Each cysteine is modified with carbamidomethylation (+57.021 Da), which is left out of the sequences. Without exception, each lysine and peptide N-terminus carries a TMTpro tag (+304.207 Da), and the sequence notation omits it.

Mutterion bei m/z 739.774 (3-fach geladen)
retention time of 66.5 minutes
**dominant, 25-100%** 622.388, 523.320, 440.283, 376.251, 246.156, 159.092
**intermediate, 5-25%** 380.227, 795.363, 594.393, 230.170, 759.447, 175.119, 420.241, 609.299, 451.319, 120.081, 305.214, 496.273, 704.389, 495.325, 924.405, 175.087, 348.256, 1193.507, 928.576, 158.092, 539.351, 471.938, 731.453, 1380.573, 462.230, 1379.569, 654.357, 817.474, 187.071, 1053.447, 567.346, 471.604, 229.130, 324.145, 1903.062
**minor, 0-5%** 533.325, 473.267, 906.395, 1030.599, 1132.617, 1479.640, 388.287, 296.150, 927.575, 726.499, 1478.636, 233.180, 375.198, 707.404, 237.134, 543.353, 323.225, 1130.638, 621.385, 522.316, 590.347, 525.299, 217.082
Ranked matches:
1. DIGNIISDAMKK	strong, 90%
PTMs: only the fixed ones
Calculated monoisotopic mass: 2216.3020 Da
Share of listed intensity explained: 10%
Measured neutral mass: 2216.300 Da
Order not shown by the fragments: I6-D8, A9-K11
Assignments: [(305.214, "intact tag"), (420.241, "b1+"), (451.319, "y1+"), (533.325, "b2+"), (543.353, "y4++"), (590.347, "b3+"), (704.389, "b4+"), (817.474, "b5+"), (1132.617, "b8+")]

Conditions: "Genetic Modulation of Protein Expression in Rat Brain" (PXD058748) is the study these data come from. Material from Rattus norvegicus was analysed. Protease: trypsin. Mass spectrometer Orbitrap Fusion, fragmentation HCD.